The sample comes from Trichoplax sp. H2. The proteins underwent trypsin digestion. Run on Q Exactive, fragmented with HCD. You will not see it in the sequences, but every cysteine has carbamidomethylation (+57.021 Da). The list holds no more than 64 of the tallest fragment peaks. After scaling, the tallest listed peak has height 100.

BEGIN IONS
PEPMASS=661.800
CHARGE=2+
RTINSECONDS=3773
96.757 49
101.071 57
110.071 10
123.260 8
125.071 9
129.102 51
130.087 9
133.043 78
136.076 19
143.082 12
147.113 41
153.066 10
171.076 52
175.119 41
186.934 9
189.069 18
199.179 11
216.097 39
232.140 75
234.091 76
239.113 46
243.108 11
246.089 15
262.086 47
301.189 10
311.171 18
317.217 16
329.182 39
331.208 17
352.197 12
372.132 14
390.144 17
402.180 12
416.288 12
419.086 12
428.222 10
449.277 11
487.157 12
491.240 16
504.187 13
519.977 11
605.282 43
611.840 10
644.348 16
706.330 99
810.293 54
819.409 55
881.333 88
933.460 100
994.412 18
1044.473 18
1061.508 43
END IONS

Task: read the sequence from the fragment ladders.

With a charge of 2+, the precursor at m/z 661.800 amounts to 1321.585 Da as a neutral molecule.

y ladder (C-terminus first), start = water + proton (19.018):
y1 175.119: +156.101 = R
y2 232.140: +57.021 = G
y3 331.208: +99.068 = V
y4 491.240: +160.032 = C(+57.02)
y5 605.282: +114.042 = N
y6 706.330: +101.048 = T
y7 819.409: +113.079 = L/I
y8 933.460: +114.051 = N
y9 1061.508: +128.048 = Q
Subtract the last y ion from the whole peptide (MH+): 261.08 = tentatively C(+57.02) + T, or M(+15.99) + N, order unknown

Here is the b series, read from the N-terminus and starting from a proton (1.007):
b2 262.086: +261.079 = tentatively C(+57.02) + T, or M(+15.99) + N, order unknown
b3 390.144: +128.058 = Q
b4 504.187: +114.043 = N

Combined: [261.079]QNLTNCVGR. These steps give only the mass of each gap. L = Leu or Ile.

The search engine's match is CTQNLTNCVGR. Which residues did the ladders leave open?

The gap of 261.079 is C(cam)T, calculated 261.078.
Its calculated mass is 1321.587 Da, and the precursor gives 1321.585.

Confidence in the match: almost certain, 99%
Ions assigned: [(101.07, "Imm-Q"), (133.04, "a1"), (175.12, "y1"), (216.10, "int. TN"), (232.14, "y2"), (234.09, "a2"), (243.11, "int. QN"), (262.09, "b2"), (311.17, "int. NLT-H2O"), (329.18, "int. NLT"), (331.21, "y3"), (372.13, "b3-H2O"), (390.14, "b3"), (487.16, "b4-NH3"), (491.24, "y4"), (504.19, "b4"), (605.28, "y5"), (706.33, "y6"), (819.41, "y7"), (933.46, "y8"), (1061.51, "y9")]